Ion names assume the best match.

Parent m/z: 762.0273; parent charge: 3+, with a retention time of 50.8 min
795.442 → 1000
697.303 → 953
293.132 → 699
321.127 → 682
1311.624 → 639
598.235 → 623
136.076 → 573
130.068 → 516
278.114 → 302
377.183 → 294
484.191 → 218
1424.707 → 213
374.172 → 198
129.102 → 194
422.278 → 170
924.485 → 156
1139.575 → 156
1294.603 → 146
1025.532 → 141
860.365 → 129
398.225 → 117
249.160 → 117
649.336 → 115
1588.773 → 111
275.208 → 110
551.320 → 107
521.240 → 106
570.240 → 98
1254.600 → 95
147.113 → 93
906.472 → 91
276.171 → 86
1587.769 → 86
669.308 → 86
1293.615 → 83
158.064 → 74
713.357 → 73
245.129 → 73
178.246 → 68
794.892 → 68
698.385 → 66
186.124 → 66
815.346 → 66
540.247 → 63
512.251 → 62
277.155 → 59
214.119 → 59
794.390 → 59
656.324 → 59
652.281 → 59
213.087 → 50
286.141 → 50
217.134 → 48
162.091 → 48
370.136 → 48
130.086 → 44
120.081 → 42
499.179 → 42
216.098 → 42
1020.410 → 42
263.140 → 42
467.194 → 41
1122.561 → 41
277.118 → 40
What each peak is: 147.113: y1 +K, 275.208: y2 +K, 422.278: y3 +F, 551.320: y4 +E, 698.385: y5 +F, 795.442: y6 +P, 398.225: y6^2, 924.485: y7 +E, 1025.532: y8 +T, 1139.575: y9 +N, 1254.600: y10 +D, 1311.624: y11 +G, 1424.707: y12 +I, 1587.769: y13 +Y, 794.390: y13^2, 158.064: b1 +[Delta:H(2)C(2)]-M, 321.127: b2 +Y, 484.191: b3 +Y, 598.235: b4 +N, 697.303: b5 +V, 860.365: b6 +Y, 129.102: y1-H2O, 130.086: y1-NH3, 906.472: y7-H2O, 1293.615: y11-H2O, 1294.603: y11-NH3, 130.068: a1, 293.132: a2, 570.240: a4, 669.308: a5, 186.124: int. NV-CO, 214.119: int. NV, 216.098: int. NT, 217.134: int. PF-CO, 245.129: int. PF, 249.160: int. YI-CO, 263.140: int. VY, 276.171: int. FK, 277.118: int. FE, 277.155: int. YI, 278.114: int. YN, 286.141: int. IGD, 374.172: int. EPF, 377.183: int. YNV, 521.240: int. PFEF, 540.247: int. YYNV, 649.336: int. PFEFK, 120.081: Imm-F, 136.076: Imm-Y, 794.892: y13^2 iso1, 1588.773: y13 iso1
Candidate: [Delta:H(2)C(2)]-MYYNVYIGDNTEPFEFKK - highly likely
Observed mass: 2283.060 Da
Order not shown by the fragments: none

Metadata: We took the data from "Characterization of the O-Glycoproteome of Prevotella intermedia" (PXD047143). Source species: Prevotella intermedia ATCC 25611 = DSM 20706. The sample: strain: ATCC 25611. The digest was prepared with trypsin. The mass spectrometer was Orbitrap Fusion Lumos.